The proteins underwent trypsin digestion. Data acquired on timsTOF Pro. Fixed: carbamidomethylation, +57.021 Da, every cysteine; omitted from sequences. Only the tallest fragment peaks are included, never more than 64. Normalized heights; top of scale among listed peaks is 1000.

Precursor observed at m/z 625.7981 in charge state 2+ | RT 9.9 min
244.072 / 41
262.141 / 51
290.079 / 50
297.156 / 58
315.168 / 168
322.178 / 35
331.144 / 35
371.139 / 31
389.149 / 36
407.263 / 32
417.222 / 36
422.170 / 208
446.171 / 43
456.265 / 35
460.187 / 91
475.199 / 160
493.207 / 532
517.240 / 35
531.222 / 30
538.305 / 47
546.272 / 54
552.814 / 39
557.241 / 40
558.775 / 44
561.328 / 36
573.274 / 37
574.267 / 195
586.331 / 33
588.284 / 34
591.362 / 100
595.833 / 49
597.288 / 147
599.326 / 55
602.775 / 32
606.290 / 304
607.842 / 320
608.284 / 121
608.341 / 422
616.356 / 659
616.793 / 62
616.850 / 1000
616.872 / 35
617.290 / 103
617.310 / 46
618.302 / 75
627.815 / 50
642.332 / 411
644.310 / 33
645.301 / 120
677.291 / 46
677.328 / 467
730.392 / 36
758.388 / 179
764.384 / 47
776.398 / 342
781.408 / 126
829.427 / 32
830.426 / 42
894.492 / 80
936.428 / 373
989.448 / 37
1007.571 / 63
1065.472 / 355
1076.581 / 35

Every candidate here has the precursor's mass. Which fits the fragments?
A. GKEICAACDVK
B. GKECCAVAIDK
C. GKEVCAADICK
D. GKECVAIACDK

D, which is GKECVAIACDK. Series b and y, matched ions: 5 for A, 9 for B, 8 for C and 16 for D.

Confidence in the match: 99%
Peaks accounted for: 262.14 y2, 290.08 EC internal, 297.16 b3-H2O, 315.17 b3, 331.14 CVA internal, 371.14 ECV-H2O internal, 389.15 ECV internal, 422.17 y3, 460.19 ECVA internal, 475.20 b4, 493.21 y4, 546.27 a5, 557.24 b5-NH3, 574.27 b5, 588.28 y5-H2O, 597.29 y10++, 606.29 y5, 616.79 prec-H2O++, 617.29 prec-NH3++, 617.31 a6, 645.30 b6, 677.33 y6, 730.39 a7, 758.39 b7, 776.40 y7, 829.43 b8, 936.43 y8, 989.45 b9, 1065.47 y9